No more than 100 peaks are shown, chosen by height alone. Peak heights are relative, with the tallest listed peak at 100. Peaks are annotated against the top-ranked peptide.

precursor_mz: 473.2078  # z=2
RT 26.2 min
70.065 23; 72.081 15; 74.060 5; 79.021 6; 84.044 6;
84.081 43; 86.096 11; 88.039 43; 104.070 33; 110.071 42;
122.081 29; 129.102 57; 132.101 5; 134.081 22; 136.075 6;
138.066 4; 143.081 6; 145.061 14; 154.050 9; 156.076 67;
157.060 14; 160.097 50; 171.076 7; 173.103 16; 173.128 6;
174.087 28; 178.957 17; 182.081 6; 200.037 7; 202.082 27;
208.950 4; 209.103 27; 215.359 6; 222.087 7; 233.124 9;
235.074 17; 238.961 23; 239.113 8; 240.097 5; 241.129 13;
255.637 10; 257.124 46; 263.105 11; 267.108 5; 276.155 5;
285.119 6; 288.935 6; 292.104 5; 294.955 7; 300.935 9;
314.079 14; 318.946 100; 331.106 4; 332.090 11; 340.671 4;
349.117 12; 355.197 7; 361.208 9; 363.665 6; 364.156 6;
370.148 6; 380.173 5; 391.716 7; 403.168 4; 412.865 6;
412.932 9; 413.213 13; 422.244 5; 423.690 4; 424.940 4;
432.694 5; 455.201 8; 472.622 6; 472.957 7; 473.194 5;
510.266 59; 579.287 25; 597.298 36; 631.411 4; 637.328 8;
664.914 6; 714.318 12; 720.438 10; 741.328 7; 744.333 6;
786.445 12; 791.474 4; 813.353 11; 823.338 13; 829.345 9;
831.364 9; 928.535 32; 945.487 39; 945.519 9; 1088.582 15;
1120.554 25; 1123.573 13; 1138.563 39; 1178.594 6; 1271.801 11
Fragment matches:
156.076 y1
510.266 y5
257.124 y2
110.071 immonium H
597.298 y6
174.087 a2
202.082 b2
579.287 y6-H2O
70.065 immonium P
72.081 immonium V
413.213 y4
349.117 b3
813.353 y8-H2O
332.090 b3-NH3
255.637 y5++
831.364 y8
239.113 y2-H2O
355.197 int PGVT
285.119 b3-CH4SO
744.333 y7
363.665 y7-H2O++
74.060 immonium T
138.066 y1-H2O
331.106 b3-H2O
ID: NSM[Oxidation]SPGVTH
Confidence in the match: 0.99
Modified residues: oxidation on M3 | Chemical formula: C37H60N12O15S | Monoisotopic mass: 944.4022 Da | Organism: Homo sapiens | Order not fixed by the main ion series: G6-V7

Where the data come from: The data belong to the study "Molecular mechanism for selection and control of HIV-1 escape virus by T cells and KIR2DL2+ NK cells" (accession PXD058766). The study's record names Homo sapiens and Human immunodeficiency virus 1. Experimental condition: strain: CD4.221-C*12:02; material: B lymphoblastoid cells; treatment: HIV-1 NL4-3 infection; genotype: virus wild type; time: 3 days post infection; extract: HLA class I peptides (W6/32 immunoprecipitation); fraction: even fraction pool. The workflow contained no protease digestion step. Measured on Q Exactive HF.